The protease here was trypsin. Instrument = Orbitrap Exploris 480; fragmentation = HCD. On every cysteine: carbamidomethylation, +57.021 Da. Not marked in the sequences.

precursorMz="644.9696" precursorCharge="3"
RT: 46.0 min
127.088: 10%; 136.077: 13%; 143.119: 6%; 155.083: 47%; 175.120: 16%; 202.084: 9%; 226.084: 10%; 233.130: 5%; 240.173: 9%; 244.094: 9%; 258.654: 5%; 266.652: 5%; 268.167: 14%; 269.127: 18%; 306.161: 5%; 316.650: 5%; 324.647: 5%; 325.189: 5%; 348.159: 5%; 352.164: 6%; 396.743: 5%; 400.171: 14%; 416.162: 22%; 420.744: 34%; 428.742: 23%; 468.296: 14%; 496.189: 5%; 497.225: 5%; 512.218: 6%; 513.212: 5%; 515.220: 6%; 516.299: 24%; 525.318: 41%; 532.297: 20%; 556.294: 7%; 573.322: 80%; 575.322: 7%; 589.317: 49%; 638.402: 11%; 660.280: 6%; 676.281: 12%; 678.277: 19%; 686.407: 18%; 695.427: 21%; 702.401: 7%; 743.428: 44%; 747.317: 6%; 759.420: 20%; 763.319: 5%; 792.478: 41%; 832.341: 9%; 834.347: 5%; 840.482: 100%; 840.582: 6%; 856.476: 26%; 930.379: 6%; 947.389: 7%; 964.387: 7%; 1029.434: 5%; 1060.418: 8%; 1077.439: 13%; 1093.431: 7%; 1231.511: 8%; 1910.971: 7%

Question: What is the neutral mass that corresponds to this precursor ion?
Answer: The expression (m/z − 1.00728) × 3 evaluates to 1931.887 Da.

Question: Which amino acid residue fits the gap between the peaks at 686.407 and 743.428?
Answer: A gap of 57.021 fits glycine (G), residue mass 57.021.

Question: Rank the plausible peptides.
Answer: M[Oxidation]PGNPYSSNEPGIGPLMR
Certainty: 0.98

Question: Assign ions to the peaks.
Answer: 127.088 = int PG-CO, 136.077 = immonium Y, 155.083 = int PG, 175.120 = y1, 202.084 = int SN, 226.084 = int NE-H2O, 244.094 = int NE, 258.654 = y4^2, 268.167 = int PGI, 269.127 = int PGN, 306.161 = y2, 325.189 = int PGIG, 348.159 = int PYS, 352.164 = b4-CH4SO, 416.162 = b4, 420.744 = y8^2, 496.189 = b5-NH3, 513.212 = b5, 516.299 = y4, 556.294 = y5-NH3, 573.322 = y5, 676.281 = b6, 678.277 = int PYSSNE, 686.407 = y6, 743.428 = y7, 763.319 = b7, 832.341 = b8-H2O, 840.482 = y8, 964.387 = b9, 1029.434 = b10-CH4SO, 1093.431 = b10

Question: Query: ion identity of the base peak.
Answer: Peak m/z 840.482 -> y8: the last 8 residues (PGIGPLMR), charge 1+.

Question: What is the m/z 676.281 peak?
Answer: m/z 676.281 is assigned as b6, that is, the first 6 residues (MPGNPY), charge 1+.

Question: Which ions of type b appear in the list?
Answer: b4, b5, b6, b7, b9 and b10.